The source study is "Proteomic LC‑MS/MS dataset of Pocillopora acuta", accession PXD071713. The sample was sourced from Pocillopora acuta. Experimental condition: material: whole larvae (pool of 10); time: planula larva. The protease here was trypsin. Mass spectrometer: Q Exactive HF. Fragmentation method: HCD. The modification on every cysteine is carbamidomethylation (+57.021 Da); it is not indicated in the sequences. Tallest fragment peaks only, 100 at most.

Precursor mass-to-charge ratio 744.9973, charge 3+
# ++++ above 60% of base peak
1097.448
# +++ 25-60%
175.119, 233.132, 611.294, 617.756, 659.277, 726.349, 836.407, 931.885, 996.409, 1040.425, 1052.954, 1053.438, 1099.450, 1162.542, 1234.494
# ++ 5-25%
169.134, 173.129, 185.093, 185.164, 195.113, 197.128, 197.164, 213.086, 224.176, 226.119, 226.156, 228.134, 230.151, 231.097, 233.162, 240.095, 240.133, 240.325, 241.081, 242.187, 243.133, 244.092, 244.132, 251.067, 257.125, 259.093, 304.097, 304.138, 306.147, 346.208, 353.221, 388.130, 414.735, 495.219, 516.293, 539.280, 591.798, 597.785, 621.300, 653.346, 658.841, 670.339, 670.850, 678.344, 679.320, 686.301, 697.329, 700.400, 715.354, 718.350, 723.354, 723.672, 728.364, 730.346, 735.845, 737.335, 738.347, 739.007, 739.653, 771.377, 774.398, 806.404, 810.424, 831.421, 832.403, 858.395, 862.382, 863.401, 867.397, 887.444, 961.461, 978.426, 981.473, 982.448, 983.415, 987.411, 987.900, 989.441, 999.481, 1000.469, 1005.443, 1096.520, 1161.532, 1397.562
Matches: {"KLEGSSAYYHGGPCDLYCR": "confident, 99%"}
Formula: C96H141N27O31S2; Theoretical neutral mass: 2231.9728 Da; Error: -1.2 ppm; Cleavages seen: 10 of 18
Fragment annotation: 1097.45 [y9], 996.41 [y17++], 1040.43 [y8], 931.89 [y16++], 611.29 [y4], 175.12 [y1], 1234.49 [y10], 836.41 [b8], 617.76 [y10++], 1052.95 [y18++], 987.90 [y17-NH3++], 739.01 [prec-H2O+++], 999.48 [b9], 983.42 [y7], 242.19 [b2], 1397.56 [y11], 981.47 [b9-H2O], 987.41 [y17-H2O++], 982.45 [b9-NH3], 353.22 [b3-H2O], 224.18 [b2-H2O], 306.15 [y4++]